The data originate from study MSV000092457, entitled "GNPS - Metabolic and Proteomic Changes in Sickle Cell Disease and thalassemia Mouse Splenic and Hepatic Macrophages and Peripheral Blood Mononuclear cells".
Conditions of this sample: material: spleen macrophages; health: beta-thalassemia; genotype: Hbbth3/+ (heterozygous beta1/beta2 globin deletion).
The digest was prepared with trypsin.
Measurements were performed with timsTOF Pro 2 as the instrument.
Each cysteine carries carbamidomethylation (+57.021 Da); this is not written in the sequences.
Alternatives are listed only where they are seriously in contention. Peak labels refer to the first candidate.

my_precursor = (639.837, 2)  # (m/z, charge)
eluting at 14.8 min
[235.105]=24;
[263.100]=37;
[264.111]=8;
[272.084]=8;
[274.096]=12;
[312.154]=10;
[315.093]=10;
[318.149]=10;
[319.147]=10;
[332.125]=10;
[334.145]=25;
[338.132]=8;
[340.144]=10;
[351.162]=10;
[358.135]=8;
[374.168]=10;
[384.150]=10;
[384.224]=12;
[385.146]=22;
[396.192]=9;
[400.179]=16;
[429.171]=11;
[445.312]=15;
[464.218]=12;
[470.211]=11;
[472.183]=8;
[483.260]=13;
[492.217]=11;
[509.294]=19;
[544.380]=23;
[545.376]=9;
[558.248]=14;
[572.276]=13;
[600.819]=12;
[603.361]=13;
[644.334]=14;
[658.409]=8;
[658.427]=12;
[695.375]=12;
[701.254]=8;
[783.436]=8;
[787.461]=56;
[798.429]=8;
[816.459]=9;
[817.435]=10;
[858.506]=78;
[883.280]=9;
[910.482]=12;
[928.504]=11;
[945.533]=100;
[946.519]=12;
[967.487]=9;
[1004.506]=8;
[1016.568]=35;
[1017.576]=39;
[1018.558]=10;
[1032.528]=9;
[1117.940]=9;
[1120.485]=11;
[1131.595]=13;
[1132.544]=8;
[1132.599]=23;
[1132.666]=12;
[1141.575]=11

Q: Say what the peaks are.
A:
945.53	y9
858.51	y8
787.46	y7
1017.58	y10 iso1
263.10	b2
1016.57	y10
334.15	b3
235.11	a2
544.38	y5
400.18	ENVG internal
445.31	y4
1131.60	y11
658.43	y6
384.22	NVGI internal
928.50	y9-NH3
492.22	b5
1132.54	b11

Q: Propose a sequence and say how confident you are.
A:
  FDASAENVGIKK (confidence 99%)

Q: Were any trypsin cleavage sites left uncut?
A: The missed-cleavage count is 1, with no cut after K11.